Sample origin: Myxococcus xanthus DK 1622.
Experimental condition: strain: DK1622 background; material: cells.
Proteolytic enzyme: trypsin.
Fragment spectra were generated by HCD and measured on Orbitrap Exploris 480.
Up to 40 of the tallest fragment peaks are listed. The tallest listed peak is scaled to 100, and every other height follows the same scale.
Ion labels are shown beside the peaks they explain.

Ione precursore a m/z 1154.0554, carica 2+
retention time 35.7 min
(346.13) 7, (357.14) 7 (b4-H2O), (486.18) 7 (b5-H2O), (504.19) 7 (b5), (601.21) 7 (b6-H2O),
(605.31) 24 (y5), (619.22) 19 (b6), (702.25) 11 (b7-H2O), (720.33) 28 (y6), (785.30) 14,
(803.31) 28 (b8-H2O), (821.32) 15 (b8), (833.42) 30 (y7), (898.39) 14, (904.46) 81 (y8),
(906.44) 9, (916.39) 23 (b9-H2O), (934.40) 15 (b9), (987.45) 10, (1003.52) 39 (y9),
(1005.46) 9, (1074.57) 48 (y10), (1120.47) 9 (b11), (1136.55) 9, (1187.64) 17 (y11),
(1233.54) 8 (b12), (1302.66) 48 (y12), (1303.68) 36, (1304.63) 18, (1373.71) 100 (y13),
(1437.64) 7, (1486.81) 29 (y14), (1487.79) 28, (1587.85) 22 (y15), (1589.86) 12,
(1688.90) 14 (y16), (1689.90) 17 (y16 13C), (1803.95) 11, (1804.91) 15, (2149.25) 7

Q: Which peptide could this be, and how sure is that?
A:
#1 SGETEDTTIADLAVALDC(cam)GQIK (99%)